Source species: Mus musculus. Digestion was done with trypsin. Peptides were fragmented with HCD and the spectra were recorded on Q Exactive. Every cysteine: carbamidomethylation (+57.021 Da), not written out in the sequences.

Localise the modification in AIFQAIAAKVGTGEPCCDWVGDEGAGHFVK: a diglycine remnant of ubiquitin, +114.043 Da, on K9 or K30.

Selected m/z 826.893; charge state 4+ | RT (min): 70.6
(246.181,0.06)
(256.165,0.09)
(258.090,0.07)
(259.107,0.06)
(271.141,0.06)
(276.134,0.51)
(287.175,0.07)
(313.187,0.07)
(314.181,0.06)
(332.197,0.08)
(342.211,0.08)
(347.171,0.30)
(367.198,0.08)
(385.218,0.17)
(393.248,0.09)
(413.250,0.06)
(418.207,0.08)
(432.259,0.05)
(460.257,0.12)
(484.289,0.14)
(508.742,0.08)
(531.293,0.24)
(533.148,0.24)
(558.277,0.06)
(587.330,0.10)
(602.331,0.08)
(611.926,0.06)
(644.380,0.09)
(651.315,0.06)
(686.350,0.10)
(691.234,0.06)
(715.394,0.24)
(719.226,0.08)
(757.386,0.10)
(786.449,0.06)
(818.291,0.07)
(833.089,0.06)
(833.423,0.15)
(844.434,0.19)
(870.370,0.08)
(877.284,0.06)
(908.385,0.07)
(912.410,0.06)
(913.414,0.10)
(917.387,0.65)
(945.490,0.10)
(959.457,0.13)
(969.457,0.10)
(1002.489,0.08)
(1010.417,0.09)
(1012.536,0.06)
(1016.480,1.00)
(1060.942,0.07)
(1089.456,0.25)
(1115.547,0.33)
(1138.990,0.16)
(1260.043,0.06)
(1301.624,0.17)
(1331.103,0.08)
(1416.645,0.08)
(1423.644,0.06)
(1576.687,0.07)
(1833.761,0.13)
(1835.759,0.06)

With the modification at K9, the peptide reads AIFQAIAAK(gg)VGTGEPCCDWVGDEGAGHFVK. K9, not K30, is consistent with y10 at 1016.480, y20²⁺ at 1089.456 and y11 at 1115.547.

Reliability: near certain
Marked peaks: 246.18 (y2), 256.17 (internal AIA), 258.09 (internal PC), 276.13 (internal FQ), 313.19 (internal QAI), 314.18 (b3-H2O), 332.20 (b3), 342.21 (internal K(gg)V), 347.17 (internal FQA), 385.22 (internal AAK(gg)), 393.25 (y3), 413.25 (internal AK(gg)V), 432.26 (a4), 460.26 (b4), 484.29 (internal AAK(gg)V), 508.74 (y10²⁺), 531.29 (b5), 533.15 (internal PCCD), 558.28 (y11²⁺), 587.33 (y5), 611.93 (y16³⁺), 644.38 (b6), 651.32 (y12²⁺), 715.39 (y7), 719.23 (internal PCCDW), 786.45 (b8), 818.29 (internal PCCDWV), 844.43 (y8), 908.39 (y16-H2O²⁺), 917.39 (y16²⁺), 959.46 (y9), 1010.42 (y18²⁺), 1016.48 (y10), 1060.94 (y19²⁺), 1089.46 (y20²⁺), 1115.55 (y11), 1138.99 (y21²⁺), 1260.04 (y22²⁺), 1301.62 (y12), 1331.10 (y24²⁺), 1416.65 (y13), 1576.69 (y14), 1833.76 (y16)